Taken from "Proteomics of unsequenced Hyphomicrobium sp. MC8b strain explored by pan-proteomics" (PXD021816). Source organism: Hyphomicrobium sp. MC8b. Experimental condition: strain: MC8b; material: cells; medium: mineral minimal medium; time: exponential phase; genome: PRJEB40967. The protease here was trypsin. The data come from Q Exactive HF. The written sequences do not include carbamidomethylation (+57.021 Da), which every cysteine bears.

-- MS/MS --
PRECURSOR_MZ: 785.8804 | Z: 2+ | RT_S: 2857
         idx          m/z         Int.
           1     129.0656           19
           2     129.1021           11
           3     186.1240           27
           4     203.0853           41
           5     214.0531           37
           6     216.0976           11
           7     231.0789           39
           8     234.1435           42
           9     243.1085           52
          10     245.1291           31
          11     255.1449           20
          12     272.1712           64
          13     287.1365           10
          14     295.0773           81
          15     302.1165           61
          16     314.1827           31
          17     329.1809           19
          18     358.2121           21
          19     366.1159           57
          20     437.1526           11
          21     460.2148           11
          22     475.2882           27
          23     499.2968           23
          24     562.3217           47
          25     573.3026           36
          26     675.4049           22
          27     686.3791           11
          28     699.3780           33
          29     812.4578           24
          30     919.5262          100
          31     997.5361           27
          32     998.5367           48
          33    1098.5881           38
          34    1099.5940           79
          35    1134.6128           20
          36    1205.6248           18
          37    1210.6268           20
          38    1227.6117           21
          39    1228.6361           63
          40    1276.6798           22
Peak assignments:
129.1021 y1-H2O
216.0976 internal SGA
231.0789 b2-CH4SO
234.1435 y2
287.1365 internal ASQ
295.0773 b2
302.1165 b3-CH4SO
329.1809 internal ISGA
358.2121 internal PFI
366.1159 b3
437.1526 b4
475.2882 y5
562.3217 y6
573.3026 internal PFISGA
675.4049 y7
919.5262 y9
1134.6128 y11
1276.6798 y13
Call: M(+15.99)M(+15.99)AASQPFISGAISK (0.99)
Mods: oxidation on M1 and oxidation on M2; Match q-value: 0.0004